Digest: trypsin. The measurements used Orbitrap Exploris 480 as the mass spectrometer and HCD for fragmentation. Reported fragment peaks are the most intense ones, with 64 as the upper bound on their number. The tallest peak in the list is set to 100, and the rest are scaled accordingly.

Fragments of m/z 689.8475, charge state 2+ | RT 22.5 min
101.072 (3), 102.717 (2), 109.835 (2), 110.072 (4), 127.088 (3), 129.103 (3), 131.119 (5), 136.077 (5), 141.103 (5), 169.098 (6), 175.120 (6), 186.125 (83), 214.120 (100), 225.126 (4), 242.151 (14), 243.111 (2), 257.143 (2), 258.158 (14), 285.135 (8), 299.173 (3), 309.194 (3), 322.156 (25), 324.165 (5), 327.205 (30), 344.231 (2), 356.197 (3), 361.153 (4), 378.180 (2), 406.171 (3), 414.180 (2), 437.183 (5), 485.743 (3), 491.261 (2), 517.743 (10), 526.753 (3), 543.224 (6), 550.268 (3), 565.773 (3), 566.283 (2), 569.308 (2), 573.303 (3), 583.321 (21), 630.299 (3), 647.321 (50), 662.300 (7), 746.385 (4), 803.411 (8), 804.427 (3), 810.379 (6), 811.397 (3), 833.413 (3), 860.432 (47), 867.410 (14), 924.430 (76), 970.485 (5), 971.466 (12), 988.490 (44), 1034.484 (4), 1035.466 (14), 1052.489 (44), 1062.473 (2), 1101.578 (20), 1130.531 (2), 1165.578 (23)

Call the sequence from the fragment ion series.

Since the precursor at m/z 689.8475 has charge 2+, its neutral mass is 1377.680 Da.

y series, C-terminal end first, starting from the mass of water plus a proton (19.018):
y1 175.120: +156.102 = R
y2 322.156: +147.036 = M(+15.99)
y3 437.183: +115.027 = D
y4 550.268: +113.085 = L/I
y5 647.321: +97.053 = P
y6 810.379: +163.058 = Y
y7 867.410: +57.031 = G
y8 924.430: +57.020 = G
y9 1052.489: +128.059 = Q
y10 1165.578: +113.089 = L/I
Intact peptide (MH+) less the final y ion: 213.11 = a gap (could be G + R, or N + V, in either order)

The b-ion series, read from the N-terminus, with a start of 1.007 (one proton):
b2 214.120: +213.113 = a gap (could be G + R, or N + V, in either order)
b3 327.205: +113.085 = L/I
b? 569.308: +242.103 = a gap (could be N + Q, in either order)

The steps fix <213.113>LQGGYPLDM[+15.9949]R, where a mass stands for residues that they leave open. Each L may be isoleucine.

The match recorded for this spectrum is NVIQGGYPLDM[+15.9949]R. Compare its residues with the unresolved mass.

Gap 213.113 -> NV (213.111)
The peptide's calculated mass is 1377.671 Da.

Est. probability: 0.99
Fragment matches:
* 101.072 = Imm-Q
* 136.077 = Imm-Y
* 175.120 = y1
* 186.125 = a2
* 214.120 = b2
* 242.151 = int IQ
* 243.111 = int QGG
* 258.158 = y2-CH4SO
* 299.173 = int IQG
* 309.194 = b3-H2O
* 322.156 = y2
* 327.205 = b3
* 356.197 = int IQGG
* 406.171 = int QGGY
* 437.183 = y3
* 517.743 = y9-H2O 2+
* 526.753 = y9 2+
* 550.268 = y4
* 569.308 = b6
* 583.321 = y5-CH4SO
* 630.299 = y5-NH3
* 647.321 = y5
* 746.385 = y6-CH4SO
* 803.411 = y7-CH4SO
* 810.379 = y6
* 860.432 = y8-CH4SO
* 867.410 = y7
* 924.430 = y8
* 988.490 = y9-CH4SO
* 1034.484 = y9-H2O
* 1035.466 = y9-NH3
* 1052.489 = y9
* 1101.578 = y10-CH4SO
* 1165.578 = y10